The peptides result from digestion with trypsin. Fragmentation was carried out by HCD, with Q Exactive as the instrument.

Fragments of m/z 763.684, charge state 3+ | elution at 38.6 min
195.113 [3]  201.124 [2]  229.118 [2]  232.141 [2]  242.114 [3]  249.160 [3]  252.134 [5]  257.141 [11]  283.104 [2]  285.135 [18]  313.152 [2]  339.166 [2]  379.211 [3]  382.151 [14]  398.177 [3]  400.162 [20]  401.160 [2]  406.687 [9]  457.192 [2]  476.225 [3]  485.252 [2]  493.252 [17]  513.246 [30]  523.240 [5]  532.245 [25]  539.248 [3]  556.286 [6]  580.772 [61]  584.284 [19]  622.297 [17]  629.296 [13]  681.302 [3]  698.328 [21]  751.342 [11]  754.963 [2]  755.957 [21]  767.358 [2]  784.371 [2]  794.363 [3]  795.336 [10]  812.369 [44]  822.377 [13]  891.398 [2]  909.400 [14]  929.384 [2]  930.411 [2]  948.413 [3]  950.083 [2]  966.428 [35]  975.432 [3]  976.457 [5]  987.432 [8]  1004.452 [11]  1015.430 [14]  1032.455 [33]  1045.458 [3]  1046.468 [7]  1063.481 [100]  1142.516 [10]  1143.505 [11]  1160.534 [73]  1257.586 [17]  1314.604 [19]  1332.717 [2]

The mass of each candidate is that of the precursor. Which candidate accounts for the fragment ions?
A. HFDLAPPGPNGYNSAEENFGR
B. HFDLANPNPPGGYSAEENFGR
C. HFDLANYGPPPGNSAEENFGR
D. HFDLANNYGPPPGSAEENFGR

The answer is HFDLANNYGPPPGSAEENFGR, option D. Matching the b and y ions to the spectrum gives 11 for A, 14 for B, 12 for C and 24 for D.

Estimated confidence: 99%
What each peak is: y2 (232.141); y3 (379.211); y4 (493.252); y5 (622.297); y6 (751.342); y7 (822.377); y8 (909.400); y9 (966.428); y10 (1063.481); y10^2 (532.245); y11 (1160.534); y11^2 (580.772); y12 (1257.586); y12^2 (629.296); y13 (1314.604); b2 (285.135); b3 (400.162); b4 (513.246); b5 (584.284); b6 (698.328); b7 (812.369); b7^2 (406.687); b8 (975.432); b9 (1032.455); y4-17 (476.225); y8-18 (891.398); y9-18 (948.413); y10-18^2 (523.240); y11-18 (1142.516); y11-17 (1143.505); b3-18 (382.151); b6-17 (681.302); b7-18 (794.363); b7-17 (795.336); b7-17^2 (398.177); b9-17 (1015.430); a2 (257.141); a4 (485.252); a5 (556.286); a7 (784.371); int PP (195.113); int DL-28 (201.124); int DL (229.118); int PGS (242.114); int GPP (252.134); int PGSA (313.152); int PPGS (339.166); int PPGSAE (539.248)